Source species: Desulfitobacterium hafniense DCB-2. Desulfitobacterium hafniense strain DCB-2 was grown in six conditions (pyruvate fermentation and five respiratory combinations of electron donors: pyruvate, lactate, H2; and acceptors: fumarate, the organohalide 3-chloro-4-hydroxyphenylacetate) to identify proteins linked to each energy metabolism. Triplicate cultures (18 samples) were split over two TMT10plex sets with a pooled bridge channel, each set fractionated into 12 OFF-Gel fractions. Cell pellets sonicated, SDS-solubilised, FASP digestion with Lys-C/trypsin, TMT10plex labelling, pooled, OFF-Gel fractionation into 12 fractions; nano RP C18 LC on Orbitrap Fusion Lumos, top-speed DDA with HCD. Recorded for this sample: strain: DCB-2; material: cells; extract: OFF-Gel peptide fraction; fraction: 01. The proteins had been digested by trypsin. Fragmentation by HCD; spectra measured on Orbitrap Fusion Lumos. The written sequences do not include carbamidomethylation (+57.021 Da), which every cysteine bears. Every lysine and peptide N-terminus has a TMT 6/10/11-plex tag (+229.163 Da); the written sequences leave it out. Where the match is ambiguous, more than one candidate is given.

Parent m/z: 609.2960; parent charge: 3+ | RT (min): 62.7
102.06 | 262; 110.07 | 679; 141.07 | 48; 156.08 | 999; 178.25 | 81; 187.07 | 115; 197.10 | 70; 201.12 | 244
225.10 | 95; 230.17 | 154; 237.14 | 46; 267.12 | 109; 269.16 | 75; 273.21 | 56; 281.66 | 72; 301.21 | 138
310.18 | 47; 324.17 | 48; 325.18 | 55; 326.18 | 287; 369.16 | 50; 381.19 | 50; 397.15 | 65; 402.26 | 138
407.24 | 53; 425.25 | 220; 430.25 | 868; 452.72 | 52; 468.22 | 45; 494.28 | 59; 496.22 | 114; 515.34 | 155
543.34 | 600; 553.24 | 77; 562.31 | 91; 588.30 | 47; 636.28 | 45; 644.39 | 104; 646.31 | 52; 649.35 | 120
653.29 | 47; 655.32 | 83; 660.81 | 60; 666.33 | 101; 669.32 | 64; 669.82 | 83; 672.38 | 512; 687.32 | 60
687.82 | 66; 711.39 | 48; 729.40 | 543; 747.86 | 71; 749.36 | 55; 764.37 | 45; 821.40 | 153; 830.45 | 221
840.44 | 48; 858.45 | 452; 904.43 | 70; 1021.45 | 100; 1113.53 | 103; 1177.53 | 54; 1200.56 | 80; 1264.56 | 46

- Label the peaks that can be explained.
  y1 +H 156.08
y2 +L 269.16
y3 +G 326.18
y4 +V 425.25
y5 +H 562.31
y5++ 281.66
y6 +S 649.35
y6++ 325.18
y7 +D 764.37
y8 +G 821.40
b1 +A 301.21
b2 +E 430.25
b3 +I 543.34
b4 +E 672.38
b5 +G 729.40
b6 +E 858.45
b9 +M(ox)GD 1177.53
b10 +S 1264.56
y4-H2O 407.24
y9-CH4SO 904.43
b5-H2O 711.39
b6-H2O 840.44
b9-CH4SO 1113.53
b10-CH4SO 1200.56
a1 273.21
a2 402.26
a3 515.34
a4 644.39
a6 830.45
int EG 187.07
int SH-CO 197.10
int SH 225.10
int HV 237.14
int SHV 324.17
int SHVG 381.19
int GDSH 397.15
imm. E 102.06
imm. H 110.07
cleaved tag 230.17

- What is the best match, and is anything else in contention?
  {"AEIEGEM(ox)GDSHVGLH": 0.99}

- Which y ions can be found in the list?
  y1, y2, y3, y4, y5, y6, y7 and y8.

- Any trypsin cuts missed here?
  No.

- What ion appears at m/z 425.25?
  That's y4 at m/z 425.25, in other words the last 4 residues (VGLH), charge 1+.

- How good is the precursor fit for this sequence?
  The deviation from the calculated m/z of 609.2911 is +8.0 ppm.